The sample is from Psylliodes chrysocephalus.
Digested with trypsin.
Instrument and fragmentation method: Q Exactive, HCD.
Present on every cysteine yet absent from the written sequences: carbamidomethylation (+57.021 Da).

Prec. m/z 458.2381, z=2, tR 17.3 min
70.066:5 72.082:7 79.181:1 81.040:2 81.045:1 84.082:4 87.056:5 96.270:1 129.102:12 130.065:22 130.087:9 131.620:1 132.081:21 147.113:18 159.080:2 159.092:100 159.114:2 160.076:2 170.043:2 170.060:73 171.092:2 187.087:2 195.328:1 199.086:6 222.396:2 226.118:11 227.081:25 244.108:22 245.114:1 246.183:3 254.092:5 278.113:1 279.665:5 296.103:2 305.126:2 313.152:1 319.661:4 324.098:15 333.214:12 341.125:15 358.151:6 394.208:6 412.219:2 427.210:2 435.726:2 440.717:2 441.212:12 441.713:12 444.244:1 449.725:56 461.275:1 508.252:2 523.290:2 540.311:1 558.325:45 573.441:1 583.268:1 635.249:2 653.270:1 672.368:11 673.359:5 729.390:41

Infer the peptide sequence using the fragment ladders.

Precursor (2+) at m/z 458.2381: neutral mass 914.462 Da.

y ions: C-terminus first, starting mass water plus a proton (19.018):
y1 147.113: +128.095 = K
y2 246.183: +99.070 = V
y3 333.214: +87.031 = S
y4 461.275: +128.061 = Q
y5 558.325: +97.050 = P
y6 672.368: +114.043 = N
y7 729.390: +57.022 = G
Step from the last y ion to MH+: 186.08 = W

b ladder (N-terminus first), start = proton (1.007):
b2 244.108: +243.101 = a gap that could be D + Q, or E + N, or G + W
b3 358.151: +114.043 = N
b5 583.268: +225.117 = a gap that could be P + Q
MH+ - H2O - last b ion: 314.19 = a gap that could be K + W

It matches WGNPQSVK, which is 914.461 Da by calculation.

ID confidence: 0.99
Identified fragments: P immonium at 70.066, V immonium at 72.082, K-NH3 immonium at 84.082, N immonium at 87.056, y1-H2O at 129.102, y1-NH3 at 130.087, y1 at 147.113, W immonium at 159.092, int(PQ) at 226.118, b2 at 244.108, y2 at 246.183, y5^2+ at 279.665, int(PQS) at 313.152, y3 at 333.214, b3-NH3 at 341.125, b3 at 358.151, int(PQSV) at 412.219, y4-NH3 at 444.244, precursor-NH3^2+ at 449.725, y4 at 461.275, y5-H2O at 540.311, y5 at 558.325, b5 at 583.268, b6-NH3 at 653.270, y6 at 672.368, y7 at 729.390